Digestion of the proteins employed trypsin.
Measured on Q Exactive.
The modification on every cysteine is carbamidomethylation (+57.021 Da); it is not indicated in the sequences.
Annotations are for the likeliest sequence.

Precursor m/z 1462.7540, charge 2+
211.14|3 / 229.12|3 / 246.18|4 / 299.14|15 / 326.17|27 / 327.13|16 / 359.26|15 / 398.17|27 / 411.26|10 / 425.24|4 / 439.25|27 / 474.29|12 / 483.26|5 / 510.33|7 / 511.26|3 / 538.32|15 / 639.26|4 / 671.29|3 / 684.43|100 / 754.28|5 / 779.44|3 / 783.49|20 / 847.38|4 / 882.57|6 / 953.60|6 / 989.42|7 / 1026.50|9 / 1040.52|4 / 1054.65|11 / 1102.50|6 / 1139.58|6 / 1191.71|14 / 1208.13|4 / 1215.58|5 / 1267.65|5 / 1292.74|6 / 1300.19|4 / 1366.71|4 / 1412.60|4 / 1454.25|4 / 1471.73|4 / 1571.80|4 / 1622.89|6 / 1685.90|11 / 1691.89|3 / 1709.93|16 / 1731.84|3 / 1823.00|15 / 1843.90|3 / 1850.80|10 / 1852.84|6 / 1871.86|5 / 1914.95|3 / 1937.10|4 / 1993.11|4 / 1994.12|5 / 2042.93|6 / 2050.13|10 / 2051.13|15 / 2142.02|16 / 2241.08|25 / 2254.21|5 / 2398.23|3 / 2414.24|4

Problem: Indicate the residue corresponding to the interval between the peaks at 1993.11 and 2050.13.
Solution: Observed difference: 57.02. Matching residue: glycine (G). Residue mass: 57.02.

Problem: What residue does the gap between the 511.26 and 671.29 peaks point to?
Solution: Subtraction gives 160.03, which matches the residue mass of cysteine (C) with carbamidomethylation (160.03).

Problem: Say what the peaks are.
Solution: 246.18 y2; 359.26 y3; 474.29 y4; 684.43 y6; 783.49 y7; 882.57 y8; 953.60 y9; 1054.65 y10; 1191.71 y11; 1292.74 y12; 1622.89 y15; 1709.93 y16; 1823.00 y17; 1993.11 y19; 2050.13 y20; 2254.21 y22; 2414.24 y23; 327.13 b2; 398.17 b3; 511.26 b4; 671.29 b5; 989.42 b9; 1102.50 b10; 1215.58 b11; 2042.93 b19; 2142.02 b20; 2241.08 b21; 1852.84 b17-H2O; 299.14 a2; 483.26 a4; 1454.25 parent-NH3²⁺; 211.14 PL internal; 229.12 LD internal; 326.17 PLD internal; 425.24 VPLD internal; 439.25 PLDL internal; 538.32 PLDLV internal; 1994.12 y19 13C; 2051.13 y20 13C

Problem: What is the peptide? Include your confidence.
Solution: YYALCGFGGILSCGLTHTAVVPLDLVK (0.99)

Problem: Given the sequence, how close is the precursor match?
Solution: Error -1.4 ppm vs. calculated m/z 1462.7561.

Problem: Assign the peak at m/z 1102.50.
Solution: The annotation at m/z 1102.50 is b10, which stands for the first 10 residues (YYALCGFGGI), charge 1+.

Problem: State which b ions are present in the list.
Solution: b2, b3, b4, b5, b9, b10, b11, b19, b20 and b21.